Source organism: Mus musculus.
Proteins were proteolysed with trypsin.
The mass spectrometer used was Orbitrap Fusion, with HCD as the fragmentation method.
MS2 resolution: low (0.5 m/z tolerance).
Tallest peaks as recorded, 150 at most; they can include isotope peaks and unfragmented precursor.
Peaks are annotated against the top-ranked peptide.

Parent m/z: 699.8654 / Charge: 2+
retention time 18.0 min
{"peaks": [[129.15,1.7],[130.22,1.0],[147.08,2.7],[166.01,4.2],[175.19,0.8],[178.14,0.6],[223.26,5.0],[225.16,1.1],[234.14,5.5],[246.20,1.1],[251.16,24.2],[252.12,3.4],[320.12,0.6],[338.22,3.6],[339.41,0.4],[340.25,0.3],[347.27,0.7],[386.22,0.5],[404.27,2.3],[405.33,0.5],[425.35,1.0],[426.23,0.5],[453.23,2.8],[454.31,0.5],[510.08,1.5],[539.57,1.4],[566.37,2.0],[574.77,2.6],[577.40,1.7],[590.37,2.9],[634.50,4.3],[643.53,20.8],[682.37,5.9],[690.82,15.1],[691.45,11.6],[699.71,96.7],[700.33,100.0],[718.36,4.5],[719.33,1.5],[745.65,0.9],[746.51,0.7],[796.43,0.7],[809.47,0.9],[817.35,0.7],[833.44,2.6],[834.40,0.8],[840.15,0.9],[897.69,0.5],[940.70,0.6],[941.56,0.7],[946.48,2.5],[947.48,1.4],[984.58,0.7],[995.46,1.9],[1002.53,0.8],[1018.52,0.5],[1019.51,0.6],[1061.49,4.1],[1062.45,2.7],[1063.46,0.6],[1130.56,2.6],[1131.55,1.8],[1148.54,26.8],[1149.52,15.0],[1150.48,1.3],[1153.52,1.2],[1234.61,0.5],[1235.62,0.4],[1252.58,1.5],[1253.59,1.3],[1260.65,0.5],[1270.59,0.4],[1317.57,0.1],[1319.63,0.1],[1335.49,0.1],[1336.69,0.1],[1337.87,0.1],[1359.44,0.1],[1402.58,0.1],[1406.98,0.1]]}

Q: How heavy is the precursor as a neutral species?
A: In daltons, 1397.716, from (m/z − 1.00728) × 2.

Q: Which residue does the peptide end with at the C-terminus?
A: Lysine, symbol K.

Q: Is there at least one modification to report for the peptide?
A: No.

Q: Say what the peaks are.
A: y1 147.08, y2 246.20, y3 347.27, y4 404.27, y6 590.37, y7 718.36, y8 833.44, y9 946.48, y10 1061.49, y11 1148.54, y11²⁺ 574.77, y12²⁺ 643.53, b2 251.16, b3 338.22, b4 453.23, b5 566.37, b7 809.47, b9 995.46, b11 1153.52, b12 1252.58, y1-H2O 129.15, y11-H2O 1130.56, y12-H2O²⁺ 634.50, b2-NH3 234.14, b3-H2O 320.12, b12-H2O 1234.61, a2 223.26, p-H2O²⁺ 690.82, y4+i 405.33, b4+i 454.31, y7+i 719.33, y8+i 834.40, y9+i 947.48, y10+i 1062.45, y11+i 1149.52, b12+i 1253.59

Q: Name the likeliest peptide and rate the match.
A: LHSDLDKGEGTVK
Confidence in the match: 99%

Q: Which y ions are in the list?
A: y1, y2, y3, y4, y6, y7, y8, y9, y10, y11 and y12.